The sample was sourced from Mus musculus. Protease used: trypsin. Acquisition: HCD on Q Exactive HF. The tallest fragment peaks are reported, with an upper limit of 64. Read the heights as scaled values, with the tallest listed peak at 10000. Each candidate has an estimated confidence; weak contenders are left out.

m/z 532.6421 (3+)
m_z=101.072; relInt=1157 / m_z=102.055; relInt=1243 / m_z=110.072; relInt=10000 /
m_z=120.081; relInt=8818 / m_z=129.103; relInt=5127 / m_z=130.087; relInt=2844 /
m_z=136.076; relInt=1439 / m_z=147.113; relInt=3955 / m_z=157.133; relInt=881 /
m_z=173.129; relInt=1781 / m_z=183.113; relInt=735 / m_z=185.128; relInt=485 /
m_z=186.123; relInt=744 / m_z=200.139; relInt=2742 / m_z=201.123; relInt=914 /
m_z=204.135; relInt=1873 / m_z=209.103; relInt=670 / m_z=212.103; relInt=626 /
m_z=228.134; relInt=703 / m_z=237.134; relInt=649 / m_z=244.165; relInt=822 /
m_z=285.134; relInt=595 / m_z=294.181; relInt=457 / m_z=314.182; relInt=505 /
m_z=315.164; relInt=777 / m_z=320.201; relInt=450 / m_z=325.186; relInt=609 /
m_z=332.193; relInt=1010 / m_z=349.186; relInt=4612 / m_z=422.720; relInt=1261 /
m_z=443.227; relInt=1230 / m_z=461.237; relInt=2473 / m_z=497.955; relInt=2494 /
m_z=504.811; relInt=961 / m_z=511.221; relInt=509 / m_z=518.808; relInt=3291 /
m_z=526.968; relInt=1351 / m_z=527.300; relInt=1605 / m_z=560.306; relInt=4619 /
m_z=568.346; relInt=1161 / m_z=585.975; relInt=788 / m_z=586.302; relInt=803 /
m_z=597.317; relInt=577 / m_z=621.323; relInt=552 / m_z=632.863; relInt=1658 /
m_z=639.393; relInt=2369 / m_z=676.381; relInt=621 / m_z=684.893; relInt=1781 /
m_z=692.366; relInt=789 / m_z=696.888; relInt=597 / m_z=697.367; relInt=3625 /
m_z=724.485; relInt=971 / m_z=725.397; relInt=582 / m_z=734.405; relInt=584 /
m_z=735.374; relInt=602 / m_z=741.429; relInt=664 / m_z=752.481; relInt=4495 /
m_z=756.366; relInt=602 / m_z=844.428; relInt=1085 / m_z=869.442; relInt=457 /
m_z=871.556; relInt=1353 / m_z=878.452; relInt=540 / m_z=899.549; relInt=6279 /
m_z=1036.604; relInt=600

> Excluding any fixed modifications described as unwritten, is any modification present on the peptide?
No reportable modification.

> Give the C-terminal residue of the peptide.
It is lysine (K).

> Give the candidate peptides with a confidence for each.
NLARLALFHVEQGK
Assignment confidence: 99%

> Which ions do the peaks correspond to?
y1	147.113
y2	204.135
y3	332.193
y4	461.237
y5	560.306
y6	697.367
y6^2	349.186
y7	844.428
y7^2	422.720
y12^2	684.893
y13^2	741.429
b2	228.134
b6	639.393
b6^2	320.201
b7	752.481
b8	899.549
b9	1036.604
b9^2	518.808
b11^2	632.863
b12^2	696.888
b13^2	725.397
y1-18	129.103
y1-17	130.087
y2-18	186.123
y3-18	314.182
y3-17	315.164
y4-18	443.227
y12-17^2	676.381
a2	200.139
a7	724.485
a8	871.556
p-17^3	526.968
internal-LA-28	157.133
internal-LA	185.128
internal-HV	237.134
internal-FH	285.134
Q immonium	101.072
E immonium	102.055
H immonium	110.072
F immonium	120.081
p-17^3 M+1	527.300

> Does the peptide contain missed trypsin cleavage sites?
Cleavage did not occur after R4; the total is 1.

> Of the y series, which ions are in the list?
y1, y2, y3, y4, y5, y6, y7, y12 and y13.